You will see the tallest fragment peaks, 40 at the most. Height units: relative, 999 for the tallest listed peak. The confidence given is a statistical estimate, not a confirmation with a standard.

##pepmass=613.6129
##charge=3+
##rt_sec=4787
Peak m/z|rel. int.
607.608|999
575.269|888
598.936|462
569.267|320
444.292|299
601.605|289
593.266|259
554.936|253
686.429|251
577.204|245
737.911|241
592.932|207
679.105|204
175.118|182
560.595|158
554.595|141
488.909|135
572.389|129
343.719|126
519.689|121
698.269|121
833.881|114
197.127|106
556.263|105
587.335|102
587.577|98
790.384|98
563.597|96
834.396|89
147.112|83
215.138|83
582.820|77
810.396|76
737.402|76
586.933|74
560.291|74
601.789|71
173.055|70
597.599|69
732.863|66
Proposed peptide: DGSDYVYVTDNKGVIR, carrying a calcium ion in place of two protons (+37.947 Da) at an undetermined site
Est. probability: 40%
Close rivals: nothing close
Measured neutral mass: 1837.817 Da
Interpreted peaks: [(173.055, "b2"), (175.118, "y1"), (343.719, "y6^2"), (444.292, "y4"), (556.263, "y14^3"), (572.389, "y5"), (575.269, "y15^3"), (582.820, "y10^2"), (607.608, "precursor-18^3"), (686.429, "y6"), (698.269, "b12^2"), (833.881, "y14^2")]

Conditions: Conditions of this sample: material: cell lysate; treatment: vehicle (DMSO); time: 4 h. Proteins were subjected to digestion with trypsin. Mass spectrometer: Orbitrap Fusion.